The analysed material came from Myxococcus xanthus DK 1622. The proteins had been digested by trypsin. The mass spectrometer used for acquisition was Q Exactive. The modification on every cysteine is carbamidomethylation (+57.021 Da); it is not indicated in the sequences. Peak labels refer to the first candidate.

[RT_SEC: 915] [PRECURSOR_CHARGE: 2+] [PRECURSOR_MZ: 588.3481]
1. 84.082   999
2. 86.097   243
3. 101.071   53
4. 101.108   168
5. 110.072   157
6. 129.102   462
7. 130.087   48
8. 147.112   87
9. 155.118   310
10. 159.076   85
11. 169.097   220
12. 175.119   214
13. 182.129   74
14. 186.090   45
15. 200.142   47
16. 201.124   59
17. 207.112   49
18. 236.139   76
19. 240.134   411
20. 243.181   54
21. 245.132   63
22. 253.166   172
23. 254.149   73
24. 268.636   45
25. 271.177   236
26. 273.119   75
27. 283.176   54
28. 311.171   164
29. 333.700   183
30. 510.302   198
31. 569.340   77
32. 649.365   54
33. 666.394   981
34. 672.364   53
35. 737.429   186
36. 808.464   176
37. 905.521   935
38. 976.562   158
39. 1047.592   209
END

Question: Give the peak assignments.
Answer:
- imm K-NH3, 84.082
- y6+, 666.394
- y9+, 905.521
- AAP internal, 240.134
- b3+, 271.177
- AP internal, 169.097
- y1+, 175.119
- y11+, 1047.592
- b6+, 510.302
- y7+, 737.429
- y6++, 333.700
- y8+, 808.464
- b3-H2O+, 253.166
- a1+, 101.108
- AAPA internal, 311.171
- y10+, 976.562
- y5+, 569.340
- b2-H2O+, 182.129
- b3-NH3+, 254.149
- VT internal, 201.124
- a3+, 243.181
- y6-NH3+, 649.365
- b2+, 200.142

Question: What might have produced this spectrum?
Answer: KAAPAAPPPVTR
ID confidence: 0.99
Alternatives: none in contention